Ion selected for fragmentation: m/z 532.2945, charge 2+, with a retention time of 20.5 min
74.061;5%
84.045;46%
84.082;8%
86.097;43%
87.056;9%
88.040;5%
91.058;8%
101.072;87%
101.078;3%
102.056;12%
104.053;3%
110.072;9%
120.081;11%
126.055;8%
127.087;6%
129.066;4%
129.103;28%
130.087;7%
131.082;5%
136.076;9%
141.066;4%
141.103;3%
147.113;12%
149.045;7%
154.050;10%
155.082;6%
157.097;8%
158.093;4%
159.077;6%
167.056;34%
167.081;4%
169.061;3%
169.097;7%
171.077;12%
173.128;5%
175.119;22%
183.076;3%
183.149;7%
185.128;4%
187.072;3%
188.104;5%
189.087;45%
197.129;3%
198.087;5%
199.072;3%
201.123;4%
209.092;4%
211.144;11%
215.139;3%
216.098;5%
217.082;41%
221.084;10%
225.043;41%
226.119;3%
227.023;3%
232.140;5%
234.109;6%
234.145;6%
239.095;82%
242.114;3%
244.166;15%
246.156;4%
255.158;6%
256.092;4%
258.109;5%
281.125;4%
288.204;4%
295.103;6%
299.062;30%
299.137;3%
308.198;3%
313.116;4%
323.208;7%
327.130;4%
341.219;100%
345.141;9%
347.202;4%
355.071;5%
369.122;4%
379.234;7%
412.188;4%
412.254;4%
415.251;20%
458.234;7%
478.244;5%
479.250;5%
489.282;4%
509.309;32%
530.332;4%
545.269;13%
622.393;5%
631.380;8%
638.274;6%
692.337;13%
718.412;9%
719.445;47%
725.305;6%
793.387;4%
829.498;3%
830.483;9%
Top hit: SEQPLPAPPK (confidence 0.99)
Elemental formula: C48H78N12O15 | Error: +3.3 ppm | Bond coverage: 8 of 9
Peaks accounted for:
147.113 → y1
244.166 → y2
341.219 → y3
412.254 → y4
509.309 → y5
255.158 → y5^2+
622.393 → y6
719.445 → y7
217.082 → b2
345.141 → b3
129.103 → y1-18
130.087 → y1-17
323.208 → y3-18
830.483 → y8-17
199.072 → b2-18
327.130 → b3-18
189.087 → a2
308.198 → PLP internal
379.234 → PLPA internal
84.045 → imm. E-18
84.082 → imm. K-17
86.097 → imm. L/I
101.072 → imm. Q
102.056 → imm. E
Further peaks fit a co-eluting peptide: GVNTFSPEGR (2+), giving b2 157.097, y1 175.119, y2 232.140, y4 458.234, y5 545.269, y6 692.337, y7 793.387

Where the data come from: The peptides come from proteins digested with trypsin. The data were collected using HCD fragmentation.